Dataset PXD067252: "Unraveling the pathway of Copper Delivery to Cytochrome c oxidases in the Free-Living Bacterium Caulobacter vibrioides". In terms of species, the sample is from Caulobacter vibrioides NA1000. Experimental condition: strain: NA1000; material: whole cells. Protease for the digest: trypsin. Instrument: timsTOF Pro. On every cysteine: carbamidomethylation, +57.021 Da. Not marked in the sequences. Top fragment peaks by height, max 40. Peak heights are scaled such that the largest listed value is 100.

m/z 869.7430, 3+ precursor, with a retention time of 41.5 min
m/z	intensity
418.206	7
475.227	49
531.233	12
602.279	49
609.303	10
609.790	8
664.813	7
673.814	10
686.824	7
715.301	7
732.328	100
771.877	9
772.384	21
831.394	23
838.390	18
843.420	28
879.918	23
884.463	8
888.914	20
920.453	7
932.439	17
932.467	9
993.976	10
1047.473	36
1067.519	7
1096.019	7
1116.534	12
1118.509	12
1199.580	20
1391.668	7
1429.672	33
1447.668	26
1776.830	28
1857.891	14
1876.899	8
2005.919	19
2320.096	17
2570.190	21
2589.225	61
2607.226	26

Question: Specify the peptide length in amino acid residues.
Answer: Number of residues: 24.

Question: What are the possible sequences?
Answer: KTDDAAGLACLTETLDTVEQGQDR 99%

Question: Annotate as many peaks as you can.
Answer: 732.328 [y6], 602.279 [b6], 475.227 [y4], 1047.473 [y9], 1429.672 [b14-H2O], 843.420 [b9], 1776.830 [b17], 1447.668 [b14], 2607.226 [prec], 831.394 [y7], 879.918 [b17-H2O²⁺], 772.384 [b8], 1199.580 [b12-H2O], 888.914 [b17²⁺], 2005.919 [y18], 838.390 [b16²⁺], 932.439 [y8], 1857.891 [b18-H2O], 531.233 [b5], 1116.534 [b11], 993.976 [b19-H2O²⁺], 673.814 [b13²⁺], 609.303 [b12²⁺], 771.877 [b15-H2O²⁺], 664.813 [b13-H2O²⁺], 418.206 [y3], 715.301 [y6-NH3], 686.824 [y12-H2O²⁺]

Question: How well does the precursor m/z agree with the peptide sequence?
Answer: The error is -2.2 ppm relative to the theoretical m/z of 869.7449.

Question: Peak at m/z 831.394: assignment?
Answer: m/z 831.394, ion y7, the last 7 residues (VEQGQDR), charge 1+.